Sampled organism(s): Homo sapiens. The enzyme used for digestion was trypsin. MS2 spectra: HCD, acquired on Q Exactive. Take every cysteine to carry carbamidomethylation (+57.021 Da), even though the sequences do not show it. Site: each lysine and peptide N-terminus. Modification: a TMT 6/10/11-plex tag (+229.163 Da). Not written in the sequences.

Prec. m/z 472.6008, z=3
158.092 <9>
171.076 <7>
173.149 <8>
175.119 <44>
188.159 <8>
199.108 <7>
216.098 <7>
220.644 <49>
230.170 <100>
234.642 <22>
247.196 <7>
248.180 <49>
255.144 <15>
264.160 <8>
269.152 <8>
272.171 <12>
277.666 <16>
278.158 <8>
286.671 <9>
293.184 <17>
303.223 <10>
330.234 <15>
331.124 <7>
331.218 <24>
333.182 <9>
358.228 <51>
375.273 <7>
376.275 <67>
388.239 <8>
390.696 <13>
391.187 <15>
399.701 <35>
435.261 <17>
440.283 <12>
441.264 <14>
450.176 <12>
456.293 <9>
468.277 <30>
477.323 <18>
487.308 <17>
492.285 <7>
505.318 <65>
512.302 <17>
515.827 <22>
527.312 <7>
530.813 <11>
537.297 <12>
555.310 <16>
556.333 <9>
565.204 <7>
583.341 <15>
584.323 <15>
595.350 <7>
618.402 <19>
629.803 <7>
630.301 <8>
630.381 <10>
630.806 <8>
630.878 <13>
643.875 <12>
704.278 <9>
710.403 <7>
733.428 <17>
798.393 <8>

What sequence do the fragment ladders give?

Precursor record: m/z 472.6008 | charge 3+ | neutral mass 1414.781 Da.

The y ions, taken from the C-terminus, build up from water plus a proton (19.018):
y1 376.275: +357.257 = K(+229.16)
y2 505.318: +129.043 = E
y3 618.402: +113.084 = L/I
y4 733.428: +115.026 = D
Step from the last y ion to MH+: 682.36 = unidentified residues

The b-ion series, read from the N-terminus, with a start of 1.007 (one proton):
b1 331.218: +330.211 = T with the terminal +229.16
b2 468.277: +137.059 = H
b3 555.310: +87.033 = S
b5 798.393: +243.083 = perhaps D + Q, or E + N, or G + W (order unknown)
Beyond the last b ion, up to the whole peptide (MH+, less water): 599.38 = unidentified residues

Joining the ladders at b 555.310 and y 733.428: 128.06 = Q

THSQDIEK, calculated mass 1414.782 Da, is the peptide that was matched. Telling L from I takes more than these masses.

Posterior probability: 99%
Fragment assignments: [(376.275, "y1"), (505.318, "y2"), (618.402, "y3"), (733.428, "y4"), (331.218, "b1"), (468.277, "b2"), (234.642, "b2^2+"), (555.310, "b3"), (278.158, "b3^2+"), (798.393, "b5"), (399.701, "b5^2+"), (487.308, "y2-18"), (537.297, "b3-18"), (269.152, "b3-18^2+"), (333.182, "b4-18^2+"), (390.696, "b5-18^2+"), (391.187, "b5-17^2+"), (303.223, "a1"), (440.283, "a2"), (527.312, "a3"), (331.124, "internal SQD"), (230.170, "whole tag")]